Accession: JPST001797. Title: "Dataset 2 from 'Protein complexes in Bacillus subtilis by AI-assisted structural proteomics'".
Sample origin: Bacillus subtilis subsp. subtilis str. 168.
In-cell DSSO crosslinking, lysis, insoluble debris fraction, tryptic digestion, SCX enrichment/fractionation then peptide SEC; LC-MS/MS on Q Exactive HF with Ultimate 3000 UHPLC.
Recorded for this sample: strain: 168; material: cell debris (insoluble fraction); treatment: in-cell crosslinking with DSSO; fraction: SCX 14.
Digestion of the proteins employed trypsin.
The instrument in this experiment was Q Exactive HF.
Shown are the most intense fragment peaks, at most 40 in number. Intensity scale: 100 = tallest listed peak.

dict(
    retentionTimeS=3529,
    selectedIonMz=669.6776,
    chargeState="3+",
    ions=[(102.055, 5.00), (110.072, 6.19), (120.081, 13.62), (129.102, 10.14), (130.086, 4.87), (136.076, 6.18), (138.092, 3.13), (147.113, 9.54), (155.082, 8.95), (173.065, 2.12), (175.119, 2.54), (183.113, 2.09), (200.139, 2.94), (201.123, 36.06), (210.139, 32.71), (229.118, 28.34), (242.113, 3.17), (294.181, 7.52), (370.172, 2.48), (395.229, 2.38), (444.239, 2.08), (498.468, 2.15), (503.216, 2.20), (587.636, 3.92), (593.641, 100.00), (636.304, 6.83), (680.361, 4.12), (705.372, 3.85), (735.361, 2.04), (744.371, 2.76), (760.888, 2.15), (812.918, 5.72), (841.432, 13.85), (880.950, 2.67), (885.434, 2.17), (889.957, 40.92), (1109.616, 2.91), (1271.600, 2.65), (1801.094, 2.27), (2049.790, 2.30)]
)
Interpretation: VEPGSQFTIRPDGDITFK
Reliability: 0.90
Molecular formula: C90H139N23O29
Calculated mass: 2006.0109 Da
Error: +0.0 ppm
Bond coverage: 8 of 17
From protein: Asparagine synthetase [glutamine-hydrolyzing] 1 (asnB, P54420)
Position in protein: 203-220
Taxon: Bacillus subtilis
Neutral mass: 2006.011 Da
Order taken from the database: V1-E2, S5-Q6, F7-D12, G13-I15
Annotation:
ion	m/z
Imm-E	102.055
Imm-F	120.081
y_1-H2O	129.102
y_1-NH3	130.086
y_1	147.113
internal PG	155.082
a_2	201.123
b_2	229.118
internal PGS	242.113
y_2	294.181
internal PGSQ	370.172
y_3	395.229
y_16³⁺	593.641
y_6	680.361
y_12²⁺	705.372
y_13-NH3²⁺	760.888
y_14²⁺	812.918
y_15²⁺	841.432
y_16-H2O²⁺	880.950
y_16²⁺	889.957